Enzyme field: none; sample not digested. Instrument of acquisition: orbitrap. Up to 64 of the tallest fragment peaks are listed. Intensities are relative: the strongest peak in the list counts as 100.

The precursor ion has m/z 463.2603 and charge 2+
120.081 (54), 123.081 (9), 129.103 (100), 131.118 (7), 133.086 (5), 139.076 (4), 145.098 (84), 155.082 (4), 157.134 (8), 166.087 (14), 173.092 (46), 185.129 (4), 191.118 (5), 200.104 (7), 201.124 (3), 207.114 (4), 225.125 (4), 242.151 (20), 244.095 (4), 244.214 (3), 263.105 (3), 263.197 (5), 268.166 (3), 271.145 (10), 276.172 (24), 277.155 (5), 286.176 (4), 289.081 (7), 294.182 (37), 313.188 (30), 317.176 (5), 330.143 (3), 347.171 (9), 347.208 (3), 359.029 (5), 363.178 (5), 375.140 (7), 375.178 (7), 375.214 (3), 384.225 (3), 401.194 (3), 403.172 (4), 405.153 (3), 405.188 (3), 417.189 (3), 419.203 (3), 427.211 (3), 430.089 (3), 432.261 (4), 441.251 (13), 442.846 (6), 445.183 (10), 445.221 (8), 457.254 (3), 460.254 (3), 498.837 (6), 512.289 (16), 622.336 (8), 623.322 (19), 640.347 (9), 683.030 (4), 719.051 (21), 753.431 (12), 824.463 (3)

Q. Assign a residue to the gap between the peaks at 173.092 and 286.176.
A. Observed 113.084, residue mass 113.084, matched to leucine or isoleucine (L/I).

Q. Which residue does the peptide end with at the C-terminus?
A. F (phenylalanine).

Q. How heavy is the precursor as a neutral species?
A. Take the m/z, subtract 1.00728, multiply what remains by 2, and you get 924.506 Da.

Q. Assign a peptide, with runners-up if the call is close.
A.
- TALQAFKF (0.99)

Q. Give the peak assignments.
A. 166.087 (y1+), 294.182 (y2+), 441.251 (y3+), 512.289 (y4+), 640.347 (y5+), 753.431 (y6+), 824.463 (y7+), 173.092 (b2+), 286.176 (b3+), 276.172 (y2-H2O+), 277.155 (y2-NH3+), 623.322 (y5-NH3+), 155.082 (b2-H2O+), 268.166 (b3-H2O+), 145.098 (a2+), 157.134 (internal-AL-CO), 185.129 (internal-AL), 200.104 (internal-QA), 242.151 (internal-LQ), 313.188 (internal-ALQ), 347.171 (internal-QAF), 347.208 (internal-AFK), 384.225 (internal-ALQA), 460.254 (internal-LQAF), 120.081 (immonium F)